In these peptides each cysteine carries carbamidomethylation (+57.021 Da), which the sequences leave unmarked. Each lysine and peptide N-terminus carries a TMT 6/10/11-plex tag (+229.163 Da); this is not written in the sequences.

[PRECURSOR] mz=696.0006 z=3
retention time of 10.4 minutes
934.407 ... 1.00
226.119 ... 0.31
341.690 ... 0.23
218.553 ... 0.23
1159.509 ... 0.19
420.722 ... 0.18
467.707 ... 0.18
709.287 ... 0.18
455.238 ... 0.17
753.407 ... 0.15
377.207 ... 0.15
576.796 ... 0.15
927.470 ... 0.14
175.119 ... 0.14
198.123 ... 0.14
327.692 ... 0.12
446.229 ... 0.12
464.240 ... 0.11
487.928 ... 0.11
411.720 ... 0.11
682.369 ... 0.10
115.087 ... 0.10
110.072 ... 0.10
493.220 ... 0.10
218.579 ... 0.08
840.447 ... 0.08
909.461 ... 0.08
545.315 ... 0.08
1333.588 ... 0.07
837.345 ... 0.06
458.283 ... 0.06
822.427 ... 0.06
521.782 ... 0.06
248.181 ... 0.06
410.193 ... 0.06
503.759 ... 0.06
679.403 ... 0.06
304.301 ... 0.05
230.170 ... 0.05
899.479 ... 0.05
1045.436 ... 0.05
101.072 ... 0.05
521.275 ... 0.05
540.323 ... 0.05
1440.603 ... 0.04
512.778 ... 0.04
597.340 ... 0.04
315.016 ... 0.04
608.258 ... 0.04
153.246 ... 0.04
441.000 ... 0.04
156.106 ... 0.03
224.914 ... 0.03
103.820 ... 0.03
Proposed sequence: VESHASSPQPQSEGTCR (99%)
PTMs: only the fixed ones; Formula: C81[13C]4H137N26[15N]O32S; Calculated mass: 2084.9748 Da; Precursor mass error: +2.5 ppm; Matched intensity: 75%; Bond coverage: 11 of 16; Organism: Rattus norvegicus; Observed mass: 2084.980 Da
Explained peaks: 101.07 [imm. Q]; 110.07 [imm. H]; 175.12 [y1]; 198.12 [internal-PQ-CO]; 226.12 [internal-PQ]; 230.17 [whole tag]; 341.69 [b4++]; 377.21 [b5++]; 411.72 [b6-H2O++]; 420.72 [b6++]; 455.24 [b7-H2O++]; 458.28 [b2]; 464.24 [b7++]; 467.71 [y8++]; 493.22 [y4]; 503.76 [b8-H2O++]; 545.32 [b3]; 576.80 [b9++]; 682.37 [b4]; 709.29 [y6]; 753.41 [b5]; 822.43 [b6-H2O]; 837.35 [y7]; 840.45 [b6]; 899.48 [a7]; 909.46 [b7-H2O]; 927.47 [b7]; 934.41 [y8]; 1045.44 [y9-NH3]; 1159.51 [y10]; 1333.59 [y12]

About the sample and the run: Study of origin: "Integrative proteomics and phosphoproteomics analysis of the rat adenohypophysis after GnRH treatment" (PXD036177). Species of origin: Rattus norvegicus. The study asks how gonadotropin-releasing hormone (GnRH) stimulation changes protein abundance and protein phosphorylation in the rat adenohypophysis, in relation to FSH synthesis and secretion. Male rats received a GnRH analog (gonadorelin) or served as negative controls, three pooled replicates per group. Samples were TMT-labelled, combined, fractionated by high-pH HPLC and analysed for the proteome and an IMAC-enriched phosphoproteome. The sample: material: adenohypophysis; multiplexed conditions: negative control and GnRH (gonadorelin) treated. Digestion of the proteins employed trypsin. How were the spectra acquired? On Q Exactive HF, using HCD.